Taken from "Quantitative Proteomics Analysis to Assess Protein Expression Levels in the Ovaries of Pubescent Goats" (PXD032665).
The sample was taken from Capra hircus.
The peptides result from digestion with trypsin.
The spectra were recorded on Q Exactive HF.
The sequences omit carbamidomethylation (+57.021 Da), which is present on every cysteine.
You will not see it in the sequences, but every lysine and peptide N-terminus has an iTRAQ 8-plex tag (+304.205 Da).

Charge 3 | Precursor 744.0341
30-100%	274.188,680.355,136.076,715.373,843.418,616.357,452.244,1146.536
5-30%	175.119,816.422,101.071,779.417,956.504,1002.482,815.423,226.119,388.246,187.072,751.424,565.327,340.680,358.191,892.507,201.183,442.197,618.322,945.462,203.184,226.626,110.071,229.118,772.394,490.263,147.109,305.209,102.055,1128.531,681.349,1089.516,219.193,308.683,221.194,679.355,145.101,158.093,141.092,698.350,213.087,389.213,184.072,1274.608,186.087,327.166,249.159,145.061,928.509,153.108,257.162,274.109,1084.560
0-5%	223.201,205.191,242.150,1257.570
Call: M[Oxidation]LDYLQGSGETPQTDVR (confidence 99%)
Modifications: oxidation on M1; Theoretical neutral mass: 2229.0890 Da; Mass error: -3.8 ppm; Matched intensity: 79%; Cleavages seen: 16 of 16; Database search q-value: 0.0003; Source protein: Neutral alpha-glucosidase AB (GANAB, A0A452FP43); Species: Capra hircus; Order not shown by the fragments: none
Assignments:
- 101.07: imm Q
- 102.06: imm E
- 136.08: imm Y
- 145.06: internal GS
- 158.09: y1-NH3
- 175.12: y1
- 186.09: internal QG
- 187.07: internal GE
- 226.12: internal PQ
- 229.12: internal LD
- 242.15: internal LQ
- 257.16: y2-NH3
- 274.19: y2
- 327.17: internal TPQ
- 358.19: y6++
- 389.21: y3
- 452.24: b1
- 490.26: y4
- 565.33: b2
- 616.36: b3-CH4SO
- 618.32: y5
- 680.36: b3
- 698.35: y6-NH3
- 715.37: y6
- 815.42: a4
- 816.42: y7
- 843.42: b4
- 892.51: b5-CH4SO
- 928.51: a5
- 945.46: y8
- 956.50: b5
- 1002.48: y9
- 1084.56: b6
- 1089.52: y10
- 1128.53: y11-H2O
- 1146.54: y11
- 1257.57: y12-NH3
- 1274.61: y12